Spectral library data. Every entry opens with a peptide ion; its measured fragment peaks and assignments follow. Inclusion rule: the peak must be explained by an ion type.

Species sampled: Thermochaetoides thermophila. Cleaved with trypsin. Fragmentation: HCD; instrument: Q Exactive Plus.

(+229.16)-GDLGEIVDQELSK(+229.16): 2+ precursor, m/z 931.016
(230.170;10000) "tag ion"
(287.190;1055) "b1"
(376.274;5724) "y1"
(402.217;6274) "b2"
(463.306;3972) "y2"
(515.300;2311) "b3"
(572.324;1533) "b4"
(576.391;3592) "y3"
(673.373;1364) "a5"
(701.365;5182) "b5"
(705.432;1136) "y4"
(786.456;1086) "a6"
(814.450;5049) "b6"
(833.491;5821) "y5"
(913.517;3812) "b7"
(922.013;3393) "p-H2O++"
(948.520;3626) "y6"
(1028.544;8508) "b8"
(1047.589;3128) "y7"
(1156.604;1162) "b9"
(1160.675;2206) "y8"
(1285.642;3239) "b10"
(1346.736;1966) "y10"
(1398.723;1469) "b11"
(1459.809;1841) "y11"
(1460.820;1877) "y11 M+1"
(1485.765;722) "b12"
Estimated probability: 0.99